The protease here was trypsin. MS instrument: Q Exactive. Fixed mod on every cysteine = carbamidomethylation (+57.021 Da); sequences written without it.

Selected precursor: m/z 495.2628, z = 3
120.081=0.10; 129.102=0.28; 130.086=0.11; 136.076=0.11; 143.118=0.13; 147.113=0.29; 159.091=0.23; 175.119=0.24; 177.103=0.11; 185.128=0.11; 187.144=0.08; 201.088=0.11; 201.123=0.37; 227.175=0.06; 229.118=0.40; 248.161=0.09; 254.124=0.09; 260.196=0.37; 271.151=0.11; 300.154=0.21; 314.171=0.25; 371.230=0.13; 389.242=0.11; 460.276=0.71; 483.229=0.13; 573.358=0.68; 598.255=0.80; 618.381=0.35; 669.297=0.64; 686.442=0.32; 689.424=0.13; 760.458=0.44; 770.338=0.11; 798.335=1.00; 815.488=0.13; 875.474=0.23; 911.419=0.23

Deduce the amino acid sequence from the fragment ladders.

From precursor m/z 495.2628 and charge 3+, the neutral mass comes to 1482.767 Da.

y series, read from the C-terminus, starting from water plus a proton (19.018):
y1 147.113: +128.095 = K
y2 260.196: +113.083 = L/I
y3 389.242: +129.046 = E
y4 460.276: +71.034 = A
y5 573.358: +113.082 = L/I
y6 686.442: +113.084 = L/I
y7 815.488: +129.046 = E
Subtracting the last y ion from MH+: 668.29 = a gap that this step does not resolve

b ladder, starting at 1.007 for a proton, read from the N-terminus:
b2 271.151: +270.144 = a gap that fits N + R (order open)
b4 483.229: +212.078 = a gap that fits D + P (order open)
b5 598.255: +115.026 = D
b6 669.297: +71.042 = A
b7 798.335: +129.038 = E
b8 911.419: +113.084 = L/I

That gives {270.144}{212.078}DAELLAELK; these steps do not settle the rest. Leu and Ile weigh the same, so both are written L.

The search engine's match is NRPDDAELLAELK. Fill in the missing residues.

270.144: NR, 270.144 by calculation
212.078: PD, 212.080 by calculation
The whole peptide comes to 1482.768 Da, against 1482.767 measured.

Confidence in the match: almost certain
Identified fragments:
147.113  y1+
260.196  y2+
389.242  y3+
460.276  y4+
573.358  y5+
686.442  y6+
815.488  y7+
271.151  b2+
483.229  b4+
598.255  b5+
669.297  b6+
798.335  b7+
911.419  b8+
129.102  y1-H2O+
130.086  y1-NH3+
371.230  y3-H2O+
254.124  b2-NH3+
770.338  a7+
185.128  int(LA)
201.088  int(AE)
227.175  int(LL)
314.171  int(AEL)